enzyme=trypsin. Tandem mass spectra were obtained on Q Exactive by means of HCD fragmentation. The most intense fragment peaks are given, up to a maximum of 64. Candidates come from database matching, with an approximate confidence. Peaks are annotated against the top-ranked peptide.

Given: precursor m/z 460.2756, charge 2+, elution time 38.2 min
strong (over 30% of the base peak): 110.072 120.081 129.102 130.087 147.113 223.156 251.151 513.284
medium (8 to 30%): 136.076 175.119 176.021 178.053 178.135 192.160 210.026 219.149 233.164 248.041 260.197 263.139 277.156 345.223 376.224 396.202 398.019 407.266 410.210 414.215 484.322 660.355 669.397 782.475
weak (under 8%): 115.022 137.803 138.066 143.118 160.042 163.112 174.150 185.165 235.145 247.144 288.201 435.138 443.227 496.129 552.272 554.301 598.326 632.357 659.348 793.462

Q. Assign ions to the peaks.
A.
147.113	y(1)
260.197	y(2)
407.266	y(3)
669.397	y(5)
782.475	y(6)
251.151	b(2)
414.215	b(3)
513.284	b(4)
660.355	b(5)
129.102	y(1)-H2O
130.087	y(1)-NH3
396.202	b(3)-H2O
223.156	a(2)
632.357	a(5)
219.149	VF-CO internal
235.145	YV-CO internal
247.144	VF internal
263.139	YV internal
277.156	IY internal
376.224	IYV internal
410.210	YVF internal
110.072	imm H
120.081	imm F
136.076	imm Y

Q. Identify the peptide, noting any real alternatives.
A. HIYVFIK (near certain, 99%)